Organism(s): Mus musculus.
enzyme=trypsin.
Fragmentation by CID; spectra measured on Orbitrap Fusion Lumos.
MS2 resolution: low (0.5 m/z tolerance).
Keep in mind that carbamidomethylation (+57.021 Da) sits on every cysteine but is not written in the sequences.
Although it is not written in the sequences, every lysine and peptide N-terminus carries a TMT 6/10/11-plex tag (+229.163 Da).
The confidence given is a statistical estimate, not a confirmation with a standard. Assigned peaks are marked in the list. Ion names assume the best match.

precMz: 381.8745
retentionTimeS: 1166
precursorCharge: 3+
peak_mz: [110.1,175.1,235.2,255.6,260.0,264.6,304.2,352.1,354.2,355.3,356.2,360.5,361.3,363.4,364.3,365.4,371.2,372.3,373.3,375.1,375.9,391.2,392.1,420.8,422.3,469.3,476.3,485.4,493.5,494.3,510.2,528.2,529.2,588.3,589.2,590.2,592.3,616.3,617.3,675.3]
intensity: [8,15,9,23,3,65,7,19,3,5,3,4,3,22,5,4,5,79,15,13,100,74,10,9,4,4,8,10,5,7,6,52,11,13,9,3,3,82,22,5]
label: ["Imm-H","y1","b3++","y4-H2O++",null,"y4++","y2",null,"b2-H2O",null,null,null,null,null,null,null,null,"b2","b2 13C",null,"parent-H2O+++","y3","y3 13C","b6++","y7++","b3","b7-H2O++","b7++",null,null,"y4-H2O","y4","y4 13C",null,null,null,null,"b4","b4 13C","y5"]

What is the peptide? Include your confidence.
AAPFHSER
Match confidence: high, 99%

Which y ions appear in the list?
y1, y2, y3, y4, y5 and y7.

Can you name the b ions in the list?
b2, b3, b4, b6 and b7.

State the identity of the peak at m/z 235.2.
The ion at m/z 235.2 is b3++, corresponding to the first 3 residues (AAP), charge 2+.

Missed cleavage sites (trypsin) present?
None present.